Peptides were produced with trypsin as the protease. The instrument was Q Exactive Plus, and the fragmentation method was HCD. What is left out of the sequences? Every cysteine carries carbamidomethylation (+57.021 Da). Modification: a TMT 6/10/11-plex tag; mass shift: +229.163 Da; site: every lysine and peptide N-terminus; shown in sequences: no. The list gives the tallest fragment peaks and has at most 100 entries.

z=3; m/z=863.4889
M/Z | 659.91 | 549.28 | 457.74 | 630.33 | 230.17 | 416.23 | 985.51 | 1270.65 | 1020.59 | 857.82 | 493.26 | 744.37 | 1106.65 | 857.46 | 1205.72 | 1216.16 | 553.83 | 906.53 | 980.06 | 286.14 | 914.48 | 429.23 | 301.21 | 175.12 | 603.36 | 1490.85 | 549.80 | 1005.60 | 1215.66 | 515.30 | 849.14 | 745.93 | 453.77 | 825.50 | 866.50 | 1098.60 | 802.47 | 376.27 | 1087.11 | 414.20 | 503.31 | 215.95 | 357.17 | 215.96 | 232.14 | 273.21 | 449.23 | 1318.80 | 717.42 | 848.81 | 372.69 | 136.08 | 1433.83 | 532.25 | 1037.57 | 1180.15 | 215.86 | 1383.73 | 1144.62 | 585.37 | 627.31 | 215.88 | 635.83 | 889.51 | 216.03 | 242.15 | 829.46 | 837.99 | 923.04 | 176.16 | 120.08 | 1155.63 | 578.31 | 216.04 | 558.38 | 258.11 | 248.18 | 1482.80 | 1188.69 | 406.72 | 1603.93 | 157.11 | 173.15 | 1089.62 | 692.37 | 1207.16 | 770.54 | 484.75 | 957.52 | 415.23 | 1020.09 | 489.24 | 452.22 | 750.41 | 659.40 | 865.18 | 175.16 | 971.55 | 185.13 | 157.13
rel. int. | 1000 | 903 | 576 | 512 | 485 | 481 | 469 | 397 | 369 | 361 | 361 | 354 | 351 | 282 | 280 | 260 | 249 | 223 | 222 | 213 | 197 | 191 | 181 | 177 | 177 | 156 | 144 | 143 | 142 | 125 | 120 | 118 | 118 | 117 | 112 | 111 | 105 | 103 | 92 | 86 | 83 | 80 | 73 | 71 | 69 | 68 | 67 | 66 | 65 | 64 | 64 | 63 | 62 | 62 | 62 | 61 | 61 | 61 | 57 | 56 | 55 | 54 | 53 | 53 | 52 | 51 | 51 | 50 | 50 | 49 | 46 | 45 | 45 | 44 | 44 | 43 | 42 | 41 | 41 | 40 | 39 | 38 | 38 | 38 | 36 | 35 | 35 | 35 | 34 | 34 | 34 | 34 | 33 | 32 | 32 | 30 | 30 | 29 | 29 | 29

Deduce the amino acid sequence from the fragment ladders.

With a charge of 3+, the precursor at m/z 863.4889 amounts to 2587.445 Da as a neutral molecule.

y-ion ladder, read starting at the C-terminus, from H2O plus a proton (19.018):
y1 175.12: +156.10 = R
y2 232.14: +57.02 = G
y4 452.22: +220.08 = possibly G + Y
y5 549.28: +97.06 = P
y6 906.53: +357.25 = K(+229.16)
y7 1005.60: +99.07 = V
y8 1106.65: +101.05 = T
y9 1205.72: +99.07 = V
y10 1318.80: +113.08 = L/I
y11 1433.83: +115.03 = D
y12 1490.85: +57.02 = G
y13 1603.93: +113.08 = L/I
Final y -> MH+: 984.52 = a gap that this step does not resolve

b ladder, read from the N-terminal end, beginning with a proton (1.007):
b1 301.21: +300.20 = A with the terminal +229.16
b2 416.23: +115.02 = D
b3 515.30: +99.07 = V
b4 630.33: +115.03 = D
b5 744.37: +114.04 = N
b6 857.46: +113.09 = L/I
b7 914.48: +57.02 = G
b8 985.51: +71.03 = A
b9 1098.60: +113.09 = L/I
b10 1155.63: +57.03 = G
b11 1270.65: +115.02 = D
b12 1383.73: +113.08 = L/I
b13 1482.80: +99.07 = V

Result: ADVDNLGALGDLVTVKP[220.08]GR, incomplete where a mass is shown. L is written for L/I.

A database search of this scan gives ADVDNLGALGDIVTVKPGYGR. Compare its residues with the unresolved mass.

GY weighs 220.085, for the gap of 220.08.
Its calculated mass is 2587.438 Da, and the precursor gives 2587.445.

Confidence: 99%
Peaks accounted for:
y1	175.12
y2	232.14
y4	452.22
y5	549.28
y6	906.53
y6^2	453.77
y7	1005.60
y7^2	503.31
y8	1106.65
y8^2	553.83
y9	1205.72
y9^2	603.36
y10	1318.80
y10^2	659.91
y11	1433.83
y11^2	717.42
y12	1490.85
y12^2	745.93
y13	1603.93
y13^2	802.47
y14^2	837.99
y15^2	866.50
y16^2	923.04
y17^2	980.06
y18^2	1037.57
y19^2	1087.11
y20^2	1144.62
b1	301.21
b2	416.23
b3	515.30
b4	630.33
b5	744.37
b6	857.46
b7	914.48
b8	985.51
b9	1098.60
b10	1155.63
b11	1270.65
b12	1383.73
b13	1482.80
b16^2	1020.59
y1-H2O	157.11
y5-NH3	532.25
y6-NH3	889.51
y8-NH3	1089.62
y9-NH3	1188.69
y17-NH3^2	971.55
a1	273.21
a6	829.46
a8	957.52
p-NH3^3	857.82
internal AL-CO	157.13
internal AL	185.13
internal LGA	242.15
internal LGD	286.14
internal ALGD	357.17
internal DIVT	429.23
internal TVK	558.38
Y immonium	136.08
whole tag	230.17